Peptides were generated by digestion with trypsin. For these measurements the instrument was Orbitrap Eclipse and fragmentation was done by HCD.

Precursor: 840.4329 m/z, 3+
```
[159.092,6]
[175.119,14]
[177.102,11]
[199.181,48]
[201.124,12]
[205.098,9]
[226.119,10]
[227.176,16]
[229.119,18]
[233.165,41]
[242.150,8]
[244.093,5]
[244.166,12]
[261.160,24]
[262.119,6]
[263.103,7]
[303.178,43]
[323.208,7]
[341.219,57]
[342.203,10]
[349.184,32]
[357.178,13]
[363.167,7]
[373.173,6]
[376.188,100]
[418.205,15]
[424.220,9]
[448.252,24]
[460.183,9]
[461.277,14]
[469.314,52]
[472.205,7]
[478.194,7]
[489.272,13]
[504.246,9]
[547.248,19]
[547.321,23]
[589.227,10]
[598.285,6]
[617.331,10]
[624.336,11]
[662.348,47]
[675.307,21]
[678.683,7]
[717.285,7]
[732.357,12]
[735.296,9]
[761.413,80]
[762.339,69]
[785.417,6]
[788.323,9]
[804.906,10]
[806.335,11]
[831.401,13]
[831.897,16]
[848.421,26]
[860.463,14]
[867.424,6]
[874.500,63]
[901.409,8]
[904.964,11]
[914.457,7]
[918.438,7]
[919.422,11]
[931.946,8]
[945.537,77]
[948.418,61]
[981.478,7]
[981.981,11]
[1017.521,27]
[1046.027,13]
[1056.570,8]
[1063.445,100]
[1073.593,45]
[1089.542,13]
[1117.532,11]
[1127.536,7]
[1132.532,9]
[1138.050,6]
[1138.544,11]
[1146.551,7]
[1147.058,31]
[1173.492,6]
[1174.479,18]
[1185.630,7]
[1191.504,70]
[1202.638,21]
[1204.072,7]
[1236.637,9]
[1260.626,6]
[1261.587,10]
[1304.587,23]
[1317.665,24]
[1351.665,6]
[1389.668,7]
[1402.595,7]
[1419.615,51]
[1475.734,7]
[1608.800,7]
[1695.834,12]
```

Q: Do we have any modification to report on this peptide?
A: The answer is no.

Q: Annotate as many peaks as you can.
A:
ion	m/z
y2	261.160
y3	424.220
y5	624.336
y7	860.463
y10	1236.637
y11	1351.665
y14	1608.800
y14 2+	804.906
y15	1695.834
y15 2+	848.421
y16 2+	904.964
y18 2+	1017.521
y19 2+	1046.027
y20 2+	1089.542
y21 2+	1147.058
b2	227.176
b3	342.203
y21-H2O 2+	1138.050
y21-NH3 2+	1138.544
a2	199.181

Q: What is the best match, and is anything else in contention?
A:
* LIDSGPQLSGSLDYNVVHSLYNK (prob. 99%)
Likely co-fragmented peptide: GFGTDEQAIVDVVSSR (2+), giving y1 175.119, b2 205.098, b3 262.119, y3 349.184, b4 363.167, y4 448.252, b5 478.194, y5 547.321, y6 662.348, b7 735.296, y7 761.413, b8 806.335, y8 874.500, b9 919.422, y9 945.537, y10 1073.593, y11 1202.638, y12 1317.665, y14 1475.734